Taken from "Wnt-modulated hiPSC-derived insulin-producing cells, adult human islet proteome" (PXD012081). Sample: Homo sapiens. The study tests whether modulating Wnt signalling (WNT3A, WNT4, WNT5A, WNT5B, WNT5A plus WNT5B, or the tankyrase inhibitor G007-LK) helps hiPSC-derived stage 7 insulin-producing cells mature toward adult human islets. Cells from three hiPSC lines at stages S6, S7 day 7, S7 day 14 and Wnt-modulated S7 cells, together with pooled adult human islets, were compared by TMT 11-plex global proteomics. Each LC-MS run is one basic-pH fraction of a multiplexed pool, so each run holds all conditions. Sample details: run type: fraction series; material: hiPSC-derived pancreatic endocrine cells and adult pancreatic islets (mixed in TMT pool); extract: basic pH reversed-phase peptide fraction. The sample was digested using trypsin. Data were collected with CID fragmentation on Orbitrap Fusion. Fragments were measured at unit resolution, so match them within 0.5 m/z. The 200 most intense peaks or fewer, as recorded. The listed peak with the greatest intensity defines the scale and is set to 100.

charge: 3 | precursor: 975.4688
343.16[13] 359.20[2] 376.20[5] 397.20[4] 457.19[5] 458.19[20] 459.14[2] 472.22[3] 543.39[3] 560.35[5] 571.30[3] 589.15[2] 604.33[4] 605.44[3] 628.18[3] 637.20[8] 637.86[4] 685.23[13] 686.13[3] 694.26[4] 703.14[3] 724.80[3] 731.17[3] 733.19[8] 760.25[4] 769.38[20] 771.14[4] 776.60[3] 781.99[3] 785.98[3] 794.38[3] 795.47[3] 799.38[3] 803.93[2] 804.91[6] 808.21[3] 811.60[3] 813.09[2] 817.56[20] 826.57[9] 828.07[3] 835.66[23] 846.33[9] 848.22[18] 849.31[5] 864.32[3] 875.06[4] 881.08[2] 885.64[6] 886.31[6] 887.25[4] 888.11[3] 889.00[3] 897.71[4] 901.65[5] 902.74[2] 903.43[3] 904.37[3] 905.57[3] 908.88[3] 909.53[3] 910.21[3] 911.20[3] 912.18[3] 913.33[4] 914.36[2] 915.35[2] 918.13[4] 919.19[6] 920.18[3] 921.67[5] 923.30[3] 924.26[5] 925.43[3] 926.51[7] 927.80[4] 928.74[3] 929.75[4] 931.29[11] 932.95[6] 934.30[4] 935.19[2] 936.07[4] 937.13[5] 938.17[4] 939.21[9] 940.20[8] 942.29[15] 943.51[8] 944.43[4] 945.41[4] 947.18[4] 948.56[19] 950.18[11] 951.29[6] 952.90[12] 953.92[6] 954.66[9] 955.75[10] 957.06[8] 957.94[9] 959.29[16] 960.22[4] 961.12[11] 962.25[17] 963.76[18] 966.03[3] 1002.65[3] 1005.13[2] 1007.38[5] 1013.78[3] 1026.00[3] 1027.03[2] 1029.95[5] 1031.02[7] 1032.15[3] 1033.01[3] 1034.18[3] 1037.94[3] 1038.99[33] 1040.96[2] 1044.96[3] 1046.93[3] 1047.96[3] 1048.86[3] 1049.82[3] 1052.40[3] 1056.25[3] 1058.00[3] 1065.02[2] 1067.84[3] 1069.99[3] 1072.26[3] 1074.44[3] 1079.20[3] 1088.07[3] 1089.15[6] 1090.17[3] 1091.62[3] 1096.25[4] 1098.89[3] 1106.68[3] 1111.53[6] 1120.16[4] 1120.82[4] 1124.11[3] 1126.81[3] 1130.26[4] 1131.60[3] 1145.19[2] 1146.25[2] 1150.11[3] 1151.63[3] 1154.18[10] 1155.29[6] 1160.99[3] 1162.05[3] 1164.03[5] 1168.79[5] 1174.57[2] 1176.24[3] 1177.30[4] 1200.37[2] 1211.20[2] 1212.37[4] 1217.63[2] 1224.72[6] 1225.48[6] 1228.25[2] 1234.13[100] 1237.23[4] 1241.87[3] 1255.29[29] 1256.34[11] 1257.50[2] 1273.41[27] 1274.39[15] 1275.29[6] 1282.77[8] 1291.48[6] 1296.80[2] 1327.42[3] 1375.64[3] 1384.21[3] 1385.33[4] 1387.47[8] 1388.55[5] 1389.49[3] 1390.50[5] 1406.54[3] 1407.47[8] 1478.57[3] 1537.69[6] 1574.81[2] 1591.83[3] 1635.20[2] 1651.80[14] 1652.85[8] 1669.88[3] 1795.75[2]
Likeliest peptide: [TMT6plex]-GAVFEGC[Carbamidomethyl]GM[Oxidation]TPNANPSQIYNIDPAR, 99%
Modifications: a TMT 6/10/11-plex tag on the N-terminus, carbamidomethylation on C7 and oxidation on M9
Elemental formula: C122[13C]4H195N34[15N]O41S2
Precursor mass error: +1.7 ppm
Bonds covered: 11 of 24
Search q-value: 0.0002
Taxon: Homo sapiens
Order not shown by the fragments: G1-E5, G6-C7, P11-A13, P15-Q17, N20-I21, D22-R25
Labelled peaks:
y3 or y6^2+	343.16
y4	458.19
y4 iso1	459.14
y6	685.23
y6 iso1	686.13
b5	733.19
b13^2+	769.38
y15^2+	835.66
y7	848.22
y7 iso1	849.31
b7	950.18
b7 iso1	951.29
y17^2+	959.29
y8	961.12
b18^2+	1038.99
b9	1154.18
b9 iso1	1155.29
b21^2+	1234.13
b10	1255.29
b10 iso1	1256.34
y11	1273.41
y11 iso1	1274.39
y12	1387.47
y12 iso1	1388.55